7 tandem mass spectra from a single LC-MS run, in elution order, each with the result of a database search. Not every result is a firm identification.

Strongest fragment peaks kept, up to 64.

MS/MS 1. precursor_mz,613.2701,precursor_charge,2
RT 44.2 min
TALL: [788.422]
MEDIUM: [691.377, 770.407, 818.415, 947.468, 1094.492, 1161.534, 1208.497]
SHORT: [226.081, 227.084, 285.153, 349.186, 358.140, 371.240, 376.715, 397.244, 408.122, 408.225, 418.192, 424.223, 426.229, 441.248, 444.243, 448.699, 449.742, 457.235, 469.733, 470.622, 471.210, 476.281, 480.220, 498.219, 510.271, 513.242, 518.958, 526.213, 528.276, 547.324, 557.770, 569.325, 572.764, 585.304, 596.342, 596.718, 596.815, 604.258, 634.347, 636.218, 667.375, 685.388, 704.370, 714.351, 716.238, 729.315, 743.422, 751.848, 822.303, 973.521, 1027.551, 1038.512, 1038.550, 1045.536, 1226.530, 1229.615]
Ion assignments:
y6	704.370
y7 +N	818.415
y8 +E	947.468
y9 +M(ox)	1094.492
b3 +MM(ox)E	408.122
b5 +NN	636.218
b6 +W	822.303
precursor-H2O^2	604.258
Peptide: MM(ox)ENNWLGSK
Chance of being right: 80%
Other candidates: M(ox)MENNWLGSK (10%)
The peaks do not settle the modification site.

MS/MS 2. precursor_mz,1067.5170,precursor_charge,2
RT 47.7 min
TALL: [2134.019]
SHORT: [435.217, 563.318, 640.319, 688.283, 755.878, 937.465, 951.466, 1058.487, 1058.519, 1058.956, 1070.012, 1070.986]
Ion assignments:
y9	951.466
precursor-H2O^2	1058.519
precursor	2134.019
Peptide: EYGLYKDSQVVSSDVTSEK
Chance of being right: 60%

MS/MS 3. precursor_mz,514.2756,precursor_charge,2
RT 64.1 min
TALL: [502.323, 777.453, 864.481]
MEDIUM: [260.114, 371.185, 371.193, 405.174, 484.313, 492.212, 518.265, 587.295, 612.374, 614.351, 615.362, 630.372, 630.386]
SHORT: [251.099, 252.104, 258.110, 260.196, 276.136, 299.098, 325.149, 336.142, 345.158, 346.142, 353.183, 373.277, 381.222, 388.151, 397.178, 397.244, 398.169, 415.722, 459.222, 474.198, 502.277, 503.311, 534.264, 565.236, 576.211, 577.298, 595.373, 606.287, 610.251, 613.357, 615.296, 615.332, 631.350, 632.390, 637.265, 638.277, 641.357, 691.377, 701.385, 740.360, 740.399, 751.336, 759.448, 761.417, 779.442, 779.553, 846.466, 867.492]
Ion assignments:
y2 +IK	260.196
y3 +L	373.277
y4 +E	502.323
y5 +Q	630.386
y6 +F	777.453
y7 +S	864.481
b2 +YS	251.099
b3 +F	398.169
y4-H2O	484.313
y5-H2O	612.374
y5-NH3	613.357
y6-H2O	759.448
y7-H2O	846.466
b5-H2O	637.265
b6-NH3	751.336
internal QEL-H2O	353.183
internal QEL	371.193
internal FQE	405.174
Peptide: YSFQELIK
Chance of being right: 99%
Theoretical neutral mass: 1026.5386 Da | Explained intensity: 53% | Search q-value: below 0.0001

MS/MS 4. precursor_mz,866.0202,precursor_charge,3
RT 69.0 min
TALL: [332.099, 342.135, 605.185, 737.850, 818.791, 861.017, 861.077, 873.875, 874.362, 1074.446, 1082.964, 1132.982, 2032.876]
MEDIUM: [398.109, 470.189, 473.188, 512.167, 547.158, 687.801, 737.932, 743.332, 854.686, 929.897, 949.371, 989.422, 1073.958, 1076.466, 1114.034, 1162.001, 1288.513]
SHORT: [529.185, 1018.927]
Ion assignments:
y10^2	687.801
y14^2	873.875
y17 +GTQ	2032.876
y19^2 +TM	1132.982
b3 +C(cam)NG	332.099
y18-NH3^2	1073.958
b5-NH3	547.158
Peptide: C(cam)NGTMGTQGSVEFMFDHTC(cam)NFR
Chance of being right: 60%

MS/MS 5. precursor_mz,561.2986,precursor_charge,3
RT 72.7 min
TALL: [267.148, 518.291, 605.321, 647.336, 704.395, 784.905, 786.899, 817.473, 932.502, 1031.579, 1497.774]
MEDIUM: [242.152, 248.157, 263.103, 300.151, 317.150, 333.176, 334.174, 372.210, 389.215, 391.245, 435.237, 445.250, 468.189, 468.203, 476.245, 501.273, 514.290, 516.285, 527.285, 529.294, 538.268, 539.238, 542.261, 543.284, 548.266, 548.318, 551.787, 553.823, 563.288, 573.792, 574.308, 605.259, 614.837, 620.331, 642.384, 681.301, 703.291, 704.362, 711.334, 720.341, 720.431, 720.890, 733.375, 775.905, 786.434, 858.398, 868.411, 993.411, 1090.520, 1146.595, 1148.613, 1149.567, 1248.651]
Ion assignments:
y3 +EGK	333.176
y5 +GK	518.291
y6 +S	605.321
y7 +V	704.395
y8 +L	817.473
y9 +D	932.502
y10 +V	1031.579
y10^2	516.285
y11 +D	1146.595
y12^2 +F	647.336
y14 +GF	1497.774
y15^2 +A	784.905
b3 +IAG	242.152
b4 +F	389.215
y5-NH3	501.273
y15-H2O^2	775.905
internal FD	263.103
Peptide: IAGFFDVDLVSGKEGK
Chance of being right: 99%
Theoretical neutral mass: 1680.8723 Da | Explained intensity: 49% | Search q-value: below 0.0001

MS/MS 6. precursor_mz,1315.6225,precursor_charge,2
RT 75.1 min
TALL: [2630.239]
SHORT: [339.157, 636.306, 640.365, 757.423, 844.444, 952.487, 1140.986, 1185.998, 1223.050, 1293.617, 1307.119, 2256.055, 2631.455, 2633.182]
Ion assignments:
y20	2256.055
b8	757.423
b9 +S	844.444
precursor-NH3^2	1307.119
precursor	2630.239
Peptide: VSSTPLTASDFDFGEDQSNMQIIK
Chance of being right: 60%

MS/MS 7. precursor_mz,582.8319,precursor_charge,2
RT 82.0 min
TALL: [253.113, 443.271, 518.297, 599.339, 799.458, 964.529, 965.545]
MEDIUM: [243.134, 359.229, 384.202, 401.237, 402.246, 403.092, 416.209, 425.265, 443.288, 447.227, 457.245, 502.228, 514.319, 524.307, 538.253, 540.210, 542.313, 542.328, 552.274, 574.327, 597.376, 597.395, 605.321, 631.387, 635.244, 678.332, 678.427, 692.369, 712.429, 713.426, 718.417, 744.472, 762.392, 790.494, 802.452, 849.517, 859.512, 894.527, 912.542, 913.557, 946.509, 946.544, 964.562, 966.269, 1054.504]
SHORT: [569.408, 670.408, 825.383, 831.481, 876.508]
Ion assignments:
y7	849.517
y7^2	425.265
y8 +D	964.529
b5	542.313
b6 +K	670.408
b7 +E	799.458
b8 +I	912.542
y5-H2O	605.321
y6-H2O	718.417
y7-H2O	831.481
y8-H2O	946.509
b5-H2O	524.307
b8-H2O	894.527
precursor-NH3^2	574.327
internal KEIF	518.297
Peptide: SLDILKEIFS
Chance of being right: 99%
Theoretical neutral mass: 1163.6438 Da | Explained intensity: 33% | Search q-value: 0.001

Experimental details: Species: Flavobacterium johnsoniae. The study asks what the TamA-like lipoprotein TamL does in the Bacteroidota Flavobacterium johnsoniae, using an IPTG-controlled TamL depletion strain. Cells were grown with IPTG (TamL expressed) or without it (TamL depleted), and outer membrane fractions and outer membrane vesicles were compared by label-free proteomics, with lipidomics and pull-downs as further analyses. Sample details: medium: CYE medium. The peptides come from proteins digested with trypsin. Spectrometer: timsTOF Pro.